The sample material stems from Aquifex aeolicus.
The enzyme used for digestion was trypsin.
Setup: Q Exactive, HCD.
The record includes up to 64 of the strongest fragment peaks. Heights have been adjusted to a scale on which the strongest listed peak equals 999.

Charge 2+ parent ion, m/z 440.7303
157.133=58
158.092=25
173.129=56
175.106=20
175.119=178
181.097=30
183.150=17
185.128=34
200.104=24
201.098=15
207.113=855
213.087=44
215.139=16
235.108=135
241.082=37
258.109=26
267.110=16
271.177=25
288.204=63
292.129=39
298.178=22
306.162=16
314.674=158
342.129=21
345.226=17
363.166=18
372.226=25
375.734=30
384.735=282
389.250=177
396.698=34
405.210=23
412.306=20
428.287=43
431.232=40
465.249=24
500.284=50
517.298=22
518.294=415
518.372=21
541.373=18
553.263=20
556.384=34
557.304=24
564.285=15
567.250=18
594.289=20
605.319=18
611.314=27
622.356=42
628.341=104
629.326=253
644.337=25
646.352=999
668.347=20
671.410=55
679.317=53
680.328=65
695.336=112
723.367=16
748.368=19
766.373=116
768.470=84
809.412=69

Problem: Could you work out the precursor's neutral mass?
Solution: Using (m/z − 1.00728) × 2, the mass is 879.446 Da.

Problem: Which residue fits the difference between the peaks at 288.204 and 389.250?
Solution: The interval measures 101.046 and matches threonine (T), residue mass 101.048.

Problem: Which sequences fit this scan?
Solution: AYQETLR
Confidence in the match: secure, 99%

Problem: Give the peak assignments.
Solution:
* 175.119 = y1
* 288.204 = y2
* 389.250 = y3
* 518.294 = y4
* 646.352 = y5
* 809.412 = y6
* 405.210 = y6++
* 235.108 = b2
* 363.166 = b3
* 158.092 = y1-NH3
* 271.177 = y2-NH3
* 372.226 = y3-NH3
* 500.284 = y4-H2O
* 628.341 = y5-H2O
* 629.326 = y5-NH3
* 314.674 = y5-H2O++
* 396.698 = y6-NH3++
* 207.113 = a2
* 215.139 = internal TL
* 258.109 = internal QE
* 292.129 = internal YQ
Apparently also in the isolation window: LPDKPAIK (2+), giving y4 428.287, y5 556.384, b6 622.356, y6 671.410